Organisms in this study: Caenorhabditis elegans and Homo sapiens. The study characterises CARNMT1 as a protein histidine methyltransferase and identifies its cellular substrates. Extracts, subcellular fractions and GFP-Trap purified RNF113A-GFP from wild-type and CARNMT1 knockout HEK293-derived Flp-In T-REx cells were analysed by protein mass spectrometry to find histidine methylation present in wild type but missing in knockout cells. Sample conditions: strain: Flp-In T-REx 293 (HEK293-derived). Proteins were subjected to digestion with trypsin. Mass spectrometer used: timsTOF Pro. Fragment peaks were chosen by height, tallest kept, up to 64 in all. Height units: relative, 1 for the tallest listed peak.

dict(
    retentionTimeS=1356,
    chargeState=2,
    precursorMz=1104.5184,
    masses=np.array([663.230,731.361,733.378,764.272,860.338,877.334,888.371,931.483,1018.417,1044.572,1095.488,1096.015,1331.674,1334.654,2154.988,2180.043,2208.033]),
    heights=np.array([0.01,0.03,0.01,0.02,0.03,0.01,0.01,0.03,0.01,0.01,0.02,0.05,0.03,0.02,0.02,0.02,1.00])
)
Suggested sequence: W[Dioxidation]NTDNTLGTEITVEDQLAR
ID confidence: very low
Not ruled out: none in contention
Fragment annotation:
m/z 2208.033: parent
m/z 1096.015: parent-NH3 2+
m/z 731.361: y6
m/z 860.338: b7-NH3
m/z 931.483: y8
m/z 1331.674: y12
m/z 764.272: b6
m/z 1044.572: y9
m/z 663.230: b5
m/z 1018.417: b9-NH3